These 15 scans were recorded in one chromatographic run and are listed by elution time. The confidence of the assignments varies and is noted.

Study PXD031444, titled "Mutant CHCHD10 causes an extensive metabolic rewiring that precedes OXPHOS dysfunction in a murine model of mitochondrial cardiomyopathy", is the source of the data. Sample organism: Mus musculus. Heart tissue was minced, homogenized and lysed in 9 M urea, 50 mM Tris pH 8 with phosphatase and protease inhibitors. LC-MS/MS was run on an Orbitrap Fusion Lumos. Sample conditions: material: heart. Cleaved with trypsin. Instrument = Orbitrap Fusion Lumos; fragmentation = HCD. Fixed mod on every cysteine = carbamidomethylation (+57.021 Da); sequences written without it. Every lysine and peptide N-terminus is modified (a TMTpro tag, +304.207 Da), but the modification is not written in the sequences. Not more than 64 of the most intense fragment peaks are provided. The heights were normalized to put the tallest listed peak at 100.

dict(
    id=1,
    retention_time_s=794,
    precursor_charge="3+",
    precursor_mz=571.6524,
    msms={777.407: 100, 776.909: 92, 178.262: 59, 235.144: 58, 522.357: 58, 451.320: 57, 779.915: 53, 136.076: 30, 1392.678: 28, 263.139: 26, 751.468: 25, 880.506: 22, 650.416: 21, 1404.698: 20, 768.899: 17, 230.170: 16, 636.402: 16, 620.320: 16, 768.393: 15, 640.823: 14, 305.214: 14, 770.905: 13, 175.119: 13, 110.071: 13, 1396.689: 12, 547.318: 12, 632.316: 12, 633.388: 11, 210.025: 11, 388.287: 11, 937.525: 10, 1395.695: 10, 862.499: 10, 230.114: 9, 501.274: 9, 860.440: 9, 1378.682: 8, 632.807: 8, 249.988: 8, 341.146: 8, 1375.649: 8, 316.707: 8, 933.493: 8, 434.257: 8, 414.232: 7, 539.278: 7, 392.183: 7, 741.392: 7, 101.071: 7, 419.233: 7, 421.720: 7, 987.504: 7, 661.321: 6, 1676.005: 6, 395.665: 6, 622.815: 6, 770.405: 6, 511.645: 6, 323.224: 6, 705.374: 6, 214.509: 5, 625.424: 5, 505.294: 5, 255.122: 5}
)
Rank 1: EADRTAEANK (0.80)
Measured neutral mass: 1711.935 Da
Identified fragments:
mz,ion
305.214,tag ion
434.257,b1
451.320,y1
505.294,b2
539.278,b7^2
547.318,y7^2
620.320,b3
622.815,b9-H2O^2
636.402,y3
860.440,b5-NH3
937.525,y6

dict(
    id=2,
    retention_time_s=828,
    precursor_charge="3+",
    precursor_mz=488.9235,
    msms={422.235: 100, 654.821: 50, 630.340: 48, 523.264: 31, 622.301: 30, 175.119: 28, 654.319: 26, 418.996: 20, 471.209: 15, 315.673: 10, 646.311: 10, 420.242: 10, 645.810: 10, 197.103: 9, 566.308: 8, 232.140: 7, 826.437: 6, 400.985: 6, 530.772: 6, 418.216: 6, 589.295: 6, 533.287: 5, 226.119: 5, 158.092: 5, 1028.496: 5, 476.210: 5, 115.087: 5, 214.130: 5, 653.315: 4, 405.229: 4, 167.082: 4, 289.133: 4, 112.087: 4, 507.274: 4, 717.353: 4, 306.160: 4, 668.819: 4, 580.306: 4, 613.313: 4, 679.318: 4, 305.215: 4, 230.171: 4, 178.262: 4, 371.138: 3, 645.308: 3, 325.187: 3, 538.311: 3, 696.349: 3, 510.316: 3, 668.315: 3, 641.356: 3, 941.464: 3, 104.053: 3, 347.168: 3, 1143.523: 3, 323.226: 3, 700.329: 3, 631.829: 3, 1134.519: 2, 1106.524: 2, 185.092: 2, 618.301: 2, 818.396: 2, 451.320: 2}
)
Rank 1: DSDGRPQVMR (0.99)
Error: +0.8 ppm | Bonds covered: 9 of 9 | Measured neutral mass: 1463.749 Da
Identified fragments:
mz,ion
104.053,Imm-M
112.087,Imm-R-NH3
158.092,y1-NH3
175.119,y1
214.130,internal GR
226.119,internal PQ
289.133,y2-NH3
305.215,tag ion
306.160,y2
315.673,y5^2
325.187,internal PQV
405.229,y3
418.216,b5^2
420.242,b1
422.235,y7^2
507.274,b2
523.264,y9^2
530.772,b7^2
533.287,y4
580.306,b8^2
613.313,y5-NH3
622.301,b3
630.340,y5
679.318,b4
818.396,b5-NH3
826.437,y7-NH3
941.464,y8-NH3
1028.496,y9-NH3

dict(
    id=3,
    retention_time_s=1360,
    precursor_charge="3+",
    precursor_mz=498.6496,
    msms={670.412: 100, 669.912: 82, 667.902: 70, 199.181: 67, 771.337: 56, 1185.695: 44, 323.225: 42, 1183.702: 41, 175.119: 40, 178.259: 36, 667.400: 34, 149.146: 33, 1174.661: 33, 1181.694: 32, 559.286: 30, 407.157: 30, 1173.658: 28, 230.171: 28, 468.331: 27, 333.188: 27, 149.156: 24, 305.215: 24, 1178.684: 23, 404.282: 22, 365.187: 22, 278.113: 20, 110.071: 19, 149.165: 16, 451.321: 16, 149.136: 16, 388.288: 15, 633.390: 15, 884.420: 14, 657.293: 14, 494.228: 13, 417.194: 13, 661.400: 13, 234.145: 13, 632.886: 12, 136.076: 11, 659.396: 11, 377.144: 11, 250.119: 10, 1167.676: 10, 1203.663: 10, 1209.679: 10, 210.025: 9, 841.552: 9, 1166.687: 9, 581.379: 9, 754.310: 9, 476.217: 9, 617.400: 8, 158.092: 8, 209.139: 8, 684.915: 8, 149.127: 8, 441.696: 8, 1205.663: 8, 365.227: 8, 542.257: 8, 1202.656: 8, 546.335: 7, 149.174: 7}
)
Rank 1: VVKPEASR (0.55)
Measured neutral mass: 1492.927 Da
Identified fragments:
mz,ion
158.092,y1-NH3
175.119,y1
305.215,tag ion
333.188,y3
404.282,b1
468.331,b3^2
542.257,y5-NH3
559.286,y5
581.379,b5^2

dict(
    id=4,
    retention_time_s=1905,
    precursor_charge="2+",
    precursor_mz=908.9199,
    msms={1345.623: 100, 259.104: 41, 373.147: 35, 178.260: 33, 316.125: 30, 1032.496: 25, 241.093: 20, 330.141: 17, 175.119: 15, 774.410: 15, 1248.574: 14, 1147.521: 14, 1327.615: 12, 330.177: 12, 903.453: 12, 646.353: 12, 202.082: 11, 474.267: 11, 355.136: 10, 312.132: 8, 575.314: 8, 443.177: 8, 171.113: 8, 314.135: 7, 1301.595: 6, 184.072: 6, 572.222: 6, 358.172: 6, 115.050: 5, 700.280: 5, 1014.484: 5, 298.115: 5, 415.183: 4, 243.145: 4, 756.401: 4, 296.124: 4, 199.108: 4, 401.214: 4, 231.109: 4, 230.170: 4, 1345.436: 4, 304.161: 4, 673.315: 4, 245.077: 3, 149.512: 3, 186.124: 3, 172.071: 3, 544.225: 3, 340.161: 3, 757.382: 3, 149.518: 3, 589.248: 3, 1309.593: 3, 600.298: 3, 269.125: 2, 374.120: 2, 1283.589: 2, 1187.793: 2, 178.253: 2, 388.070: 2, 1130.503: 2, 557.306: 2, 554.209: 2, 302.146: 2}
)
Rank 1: unidentified
Measured neutral mass: 1815.825 Da

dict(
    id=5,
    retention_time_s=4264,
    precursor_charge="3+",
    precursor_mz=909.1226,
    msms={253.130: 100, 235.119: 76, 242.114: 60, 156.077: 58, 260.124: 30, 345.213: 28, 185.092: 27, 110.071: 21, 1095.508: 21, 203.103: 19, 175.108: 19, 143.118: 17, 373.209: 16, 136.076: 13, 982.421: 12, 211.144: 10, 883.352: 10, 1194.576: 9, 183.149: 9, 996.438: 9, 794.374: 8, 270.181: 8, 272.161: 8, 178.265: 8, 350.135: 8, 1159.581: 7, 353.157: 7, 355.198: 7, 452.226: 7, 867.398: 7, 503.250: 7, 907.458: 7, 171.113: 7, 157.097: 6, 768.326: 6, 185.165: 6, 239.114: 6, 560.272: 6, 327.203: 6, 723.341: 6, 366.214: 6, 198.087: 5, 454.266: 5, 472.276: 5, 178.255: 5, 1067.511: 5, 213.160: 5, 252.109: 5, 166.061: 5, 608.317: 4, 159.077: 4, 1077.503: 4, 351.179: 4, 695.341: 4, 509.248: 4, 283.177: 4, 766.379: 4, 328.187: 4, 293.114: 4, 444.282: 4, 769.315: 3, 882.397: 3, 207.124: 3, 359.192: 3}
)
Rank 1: not identified
Measured neutral mass: 2724.346 Da

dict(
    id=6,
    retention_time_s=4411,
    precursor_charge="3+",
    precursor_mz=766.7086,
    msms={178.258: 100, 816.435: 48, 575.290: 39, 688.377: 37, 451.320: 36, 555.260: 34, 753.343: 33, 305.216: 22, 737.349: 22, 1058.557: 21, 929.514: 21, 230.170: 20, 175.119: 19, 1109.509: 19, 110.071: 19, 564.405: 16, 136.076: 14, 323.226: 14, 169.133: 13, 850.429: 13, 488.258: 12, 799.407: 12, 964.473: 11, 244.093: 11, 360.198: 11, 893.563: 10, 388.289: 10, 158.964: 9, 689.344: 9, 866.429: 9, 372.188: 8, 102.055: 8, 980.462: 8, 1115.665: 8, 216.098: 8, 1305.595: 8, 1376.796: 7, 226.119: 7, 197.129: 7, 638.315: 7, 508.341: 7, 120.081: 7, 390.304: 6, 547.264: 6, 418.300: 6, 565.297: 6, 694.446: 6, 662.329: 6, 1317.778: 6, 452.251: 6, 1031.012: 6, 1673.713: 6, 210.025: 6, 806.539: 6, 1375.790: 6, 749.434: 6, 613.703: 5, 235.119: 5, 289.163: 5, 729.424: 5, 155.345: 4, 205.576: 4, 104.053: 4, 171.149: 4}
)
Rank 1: M(+15.99)EGDLNEMEIQLSQANR (0.98)
Error: +3.8 ppm | Bonds covered: 15 of 16 | Measured neutral mass: 2297.104 Da
Identified fragments:
mz,ion
102.055,Imm-E
104.053,Imm-M
175.119,y1
289.163,y2
305.216,tag ion
360.198,y3
452.251,b1
488.258,y4
575.290,y5
638.315,b3
688.377,y6
689.344,b4-CH4SO
753.343,b4
799.407,y7-NH3
816.435,y7
866.429,b5
929.514,y8
980.462,b6
1058.557,y9
1109.509,b7
1305.595,b9-CH4SO

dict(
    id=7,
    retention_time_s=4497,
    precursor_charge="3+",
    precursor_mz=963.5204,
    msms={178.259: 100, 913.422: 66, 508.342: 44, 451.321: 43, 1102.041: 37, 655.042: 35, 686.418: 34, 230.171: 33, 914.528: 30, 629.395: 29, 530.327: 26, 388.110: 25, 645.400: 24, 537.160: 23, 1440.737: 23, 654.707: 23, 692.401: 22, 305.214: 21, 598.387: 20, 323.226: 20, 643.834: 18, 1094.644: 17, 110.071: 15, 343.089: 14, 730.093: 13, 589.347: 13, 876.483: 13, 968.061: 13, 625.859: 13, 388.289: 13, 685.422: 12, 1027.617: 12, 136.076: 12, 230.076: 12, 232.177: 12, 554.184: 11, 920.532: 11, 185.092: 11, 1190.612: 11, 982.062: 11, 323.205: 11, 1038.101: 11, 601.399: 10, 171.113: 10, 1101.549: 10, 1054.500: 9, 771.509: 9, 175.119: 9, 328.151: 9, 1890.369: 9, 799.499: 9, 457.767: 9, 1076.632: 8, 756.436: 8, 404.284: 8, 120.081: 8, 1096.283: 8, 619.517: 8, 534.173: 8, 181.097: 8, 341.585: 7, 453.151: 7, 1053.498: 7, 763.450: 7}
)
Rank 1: not identified
Measured neutral mass: 2887.539 Da

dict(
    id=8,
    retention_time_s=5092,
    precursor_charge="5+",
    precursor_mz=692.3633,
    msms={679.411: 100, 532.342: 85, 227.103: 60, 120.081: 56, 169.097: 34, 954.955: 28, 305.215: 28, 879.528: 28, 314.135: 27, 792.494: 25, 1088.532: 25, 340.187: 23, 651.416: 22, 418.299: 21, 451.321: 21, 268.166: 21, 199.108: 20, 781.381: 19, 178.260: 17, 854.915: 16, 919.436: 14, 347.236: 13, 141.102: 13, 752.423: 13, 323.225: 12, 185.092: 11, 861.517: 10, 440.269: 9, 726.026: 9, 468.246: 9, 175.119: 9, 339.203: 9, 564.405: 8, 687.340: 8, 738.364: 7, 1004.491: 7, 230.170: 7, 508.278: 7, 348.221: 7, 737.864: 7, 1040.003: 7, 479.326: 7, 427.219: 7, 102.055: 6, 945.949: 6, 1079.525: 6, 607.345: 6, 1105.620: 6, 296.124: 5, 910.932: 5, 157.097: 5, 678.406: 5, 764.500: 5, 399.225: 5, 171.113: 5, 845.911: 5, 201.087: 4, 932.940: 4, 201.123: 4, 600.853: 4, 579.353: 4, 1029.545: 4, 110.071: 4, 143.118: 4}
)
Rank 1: not identified
Measured neutral mass: 3456.780 Da

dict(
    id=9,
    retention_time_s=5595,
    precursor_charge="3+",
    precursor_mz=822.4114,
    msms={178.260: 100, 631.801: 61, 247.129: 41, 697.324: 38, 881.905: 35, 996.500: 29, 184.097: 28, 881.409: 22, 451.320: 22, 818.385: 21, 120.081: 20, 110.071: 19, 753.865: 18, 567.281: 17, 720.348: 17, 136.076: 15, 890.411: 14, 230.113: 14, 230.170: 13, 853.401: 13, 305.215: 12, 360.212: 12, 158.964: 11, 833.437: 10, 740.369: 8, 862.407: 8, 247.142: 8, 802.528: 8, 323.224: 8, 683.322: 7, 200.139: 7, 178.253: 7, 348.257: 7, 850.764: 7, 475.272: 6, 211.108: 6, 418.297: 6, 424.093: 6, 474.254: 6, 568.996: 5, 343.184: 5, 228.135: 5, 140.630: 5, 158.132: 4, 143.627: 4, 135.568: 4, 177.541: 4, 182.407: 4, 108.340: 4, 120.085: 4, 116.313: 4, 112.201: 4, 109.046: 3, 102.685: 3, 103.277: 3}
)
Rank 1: no confident match
Measured neutral mass: 2464.212 Da

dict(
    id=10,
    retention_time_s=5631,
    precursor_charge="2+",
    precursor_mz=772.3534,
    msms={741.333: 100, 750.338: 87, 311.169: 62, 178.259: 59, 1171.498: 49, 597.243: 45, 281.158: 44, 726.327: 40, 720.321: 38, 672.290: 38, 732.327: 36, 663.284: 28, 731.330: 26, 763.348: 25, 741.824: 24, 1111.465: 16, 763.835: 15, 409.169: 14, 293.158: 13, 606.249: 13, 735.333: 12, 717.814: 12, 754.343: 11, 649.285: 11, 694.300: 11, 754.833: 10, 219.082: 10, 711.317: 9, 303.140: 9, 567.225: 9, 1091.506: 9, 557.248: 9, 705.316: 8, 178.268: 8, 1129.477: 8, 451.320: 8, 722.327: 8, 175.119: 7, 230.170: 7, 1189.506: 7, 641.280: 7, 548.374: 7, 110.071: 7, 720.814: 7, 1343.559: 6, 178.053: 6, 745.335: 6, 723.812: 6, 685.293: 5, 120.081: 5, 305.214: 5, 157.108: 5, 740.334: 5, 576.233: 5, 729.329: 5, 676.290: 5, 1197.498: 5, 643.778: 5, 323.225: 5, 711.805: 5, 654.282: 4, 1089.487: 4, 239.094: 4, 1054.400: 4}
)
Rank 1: unknown
Measured neutral mass: 1542.692 Da

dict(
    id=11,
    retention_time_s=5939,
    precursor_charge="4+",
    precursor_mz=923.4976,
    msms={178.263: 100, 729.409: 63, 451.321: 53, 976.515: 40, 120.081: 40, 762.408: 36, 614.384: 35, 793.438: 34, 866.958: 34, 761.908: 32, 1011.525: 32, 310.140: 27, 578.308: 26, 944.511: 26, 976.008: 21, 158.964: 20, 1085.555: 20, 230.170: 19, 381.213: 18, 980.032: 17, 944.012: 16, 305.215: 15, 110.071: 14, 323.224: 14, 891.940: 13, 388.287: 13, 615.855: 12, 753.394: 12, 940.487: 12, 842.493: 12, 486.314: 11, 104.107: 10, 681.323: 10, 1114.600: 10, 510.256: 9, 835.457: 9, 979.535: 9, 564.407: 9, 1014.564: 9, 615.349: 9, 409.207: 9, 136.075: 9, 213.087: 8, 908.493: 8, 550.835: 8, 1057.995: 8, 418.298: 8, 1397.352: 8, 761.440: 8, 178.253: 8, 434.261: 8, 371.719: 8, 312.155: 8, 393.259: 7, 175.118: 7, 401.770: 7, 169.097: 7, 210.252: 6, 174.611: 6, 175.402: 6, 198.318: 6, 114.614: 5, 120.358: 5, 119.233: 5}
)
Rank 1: unassigned
Measured neutral mass: 3689.961 Da

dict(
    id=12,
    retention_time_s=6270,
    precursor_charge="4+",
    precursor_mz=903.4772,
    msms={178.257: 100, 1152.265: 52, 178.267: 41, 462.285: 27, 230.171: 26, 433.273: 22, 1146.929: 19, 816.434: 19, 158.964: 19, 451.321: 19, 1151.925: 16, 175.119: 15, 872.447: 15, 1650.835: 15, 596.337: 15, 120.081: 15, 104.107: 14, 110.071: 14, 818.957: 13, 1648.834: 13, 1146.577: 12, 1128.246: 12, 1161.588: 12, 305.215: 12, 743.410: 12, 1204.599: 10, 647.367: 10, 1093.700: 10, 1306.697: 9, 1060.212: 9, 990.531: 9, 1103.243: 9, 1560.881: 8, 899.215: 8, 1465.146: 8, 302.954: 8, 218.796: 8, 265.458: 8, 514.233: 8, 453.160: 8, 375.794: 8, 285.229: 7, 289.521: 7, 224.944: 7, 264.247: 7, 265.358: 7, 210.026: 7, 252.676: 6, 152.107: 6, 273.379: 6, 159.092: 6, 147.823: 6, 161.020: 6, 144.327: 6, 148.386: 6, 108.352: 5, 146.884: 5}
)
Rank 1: QYFEQFGKVEDAMLMFDKTTNR (0.90)
Error: +0.4 ppm | Bonds covered: 9 of 21 | Measured neutral mass: 3609.880 Da
Identified fragments:
mz,ion
120.081,Imm-F
175.119,y1
305.215,tag ion
433.273,b1
462.285,y5^2
596.337,b2
743.410,b3
816.434,y11^2
818.957,b8^2
872.447,b4
899.215,prec-NH3^4
990.531,b11^2
1060.212,y21^3
1204.599,b7

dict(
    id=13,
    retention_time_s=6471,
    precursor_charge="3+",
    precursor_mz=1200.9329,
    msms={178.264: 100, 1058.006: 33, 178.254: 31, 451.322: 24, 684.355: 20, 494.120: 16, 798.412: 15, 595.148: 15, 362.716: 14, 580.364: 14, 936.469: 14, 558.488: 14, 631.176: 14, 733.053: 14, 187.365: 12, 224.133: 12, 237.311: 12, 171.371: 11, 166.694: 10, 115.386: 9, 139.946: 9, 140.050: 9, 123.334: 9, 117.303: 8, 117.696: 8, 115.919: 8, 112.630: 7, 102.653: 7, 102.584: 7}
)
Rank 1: no reliable match
Measured neutral mass: 3599.777 Da

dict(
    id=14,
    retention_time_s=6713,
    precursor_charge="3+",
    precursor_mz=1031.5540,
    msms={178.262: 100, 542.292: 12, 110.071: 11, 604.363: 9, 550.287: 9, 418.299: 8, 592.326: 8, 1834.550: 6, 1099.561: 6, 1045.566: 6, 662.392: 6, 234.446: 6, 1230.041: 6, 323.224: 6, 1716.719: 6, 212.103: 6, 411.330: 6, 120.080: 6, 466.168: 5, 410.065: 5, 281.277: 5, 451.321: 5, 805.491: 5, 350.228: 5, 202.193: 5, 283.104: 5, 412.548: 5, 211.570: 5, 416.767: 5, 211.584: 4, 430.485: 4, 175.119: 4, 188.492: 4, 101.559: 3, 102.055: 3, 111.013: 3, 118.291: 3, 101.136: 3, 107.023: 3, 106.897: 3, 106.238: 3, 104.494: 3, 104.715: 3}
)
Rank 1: unknown
Measured neutral mass: 3091.640 Da

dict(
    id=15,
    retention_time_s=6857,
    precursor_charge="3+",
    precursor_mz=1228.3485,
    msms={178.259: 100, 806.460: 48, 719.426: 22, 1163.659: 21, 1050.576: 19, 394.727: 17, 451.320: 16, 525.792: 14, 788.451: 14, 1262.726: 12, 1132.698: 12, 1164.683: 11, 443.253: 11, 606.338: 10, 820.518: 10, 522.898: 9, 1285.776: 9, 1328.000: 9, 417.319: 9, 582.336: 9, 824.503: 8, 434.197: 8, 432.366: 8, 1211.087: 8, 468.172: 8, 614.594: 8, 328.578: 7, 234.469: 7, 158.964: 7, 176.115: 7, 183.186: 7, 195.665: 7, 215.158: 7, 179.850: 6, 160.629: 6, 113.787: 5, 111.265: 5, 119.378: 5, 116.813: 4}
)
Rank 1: TAELSPFIVFIAPTDQGTQTEALQQLQK (0.90)
Error: +3.3 ppm | Bonds covered: 9 of 27 | Measured neutral mass: 3682.024 Da
Identified fragments:
mz,ion
451.320,y1
606.338,b3
719.426,b4
788.451,b5-H2O
806.460,b5
820.518,y4
1050.576,b7
1132.698,y7
1163.659,b8
1262.726,b9